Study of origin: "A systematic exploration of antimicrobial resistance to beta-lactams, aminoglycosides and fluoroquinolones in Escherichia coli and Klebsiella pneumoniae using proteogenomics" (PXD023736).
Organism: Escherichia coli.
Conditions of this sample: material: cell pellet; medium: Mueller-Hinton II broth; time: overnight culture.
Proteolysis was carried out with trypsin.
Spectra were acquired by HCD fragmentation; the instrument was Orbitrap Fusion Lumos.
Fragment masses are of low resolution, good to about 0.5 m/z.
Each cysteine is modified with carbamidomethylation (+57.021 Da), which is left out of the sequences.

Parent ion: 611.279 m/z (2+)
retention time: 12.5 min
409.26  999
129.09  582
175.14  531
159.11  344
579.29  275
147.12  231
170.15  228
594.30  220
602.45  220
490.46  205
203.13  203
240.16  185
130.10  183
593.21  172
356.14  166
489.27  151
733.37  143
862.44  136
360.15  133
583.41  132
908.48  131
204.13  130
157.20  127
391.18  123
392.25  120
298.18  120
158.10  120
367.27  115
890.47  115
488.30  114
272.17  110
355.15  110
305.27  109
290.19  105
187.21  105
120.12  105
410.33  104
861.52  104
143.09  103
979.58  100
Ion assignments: {"y1": 175.14, "y3": 360.15, "y4": 489.27, "y6": 733.37, "y6²⁺": 367.27, "y7": 862.44, "b4": 488.30, "b7": 861.52, "y1-H2O": 157.20, "a2": 203.13}
Best hit: TEQEMLEQGR with an M+1 precursor (confidence 85%)
Modifications: none | Formula: C48H81N15O20S | Intensity explained: 23% | Cleavages seen: 5 of 9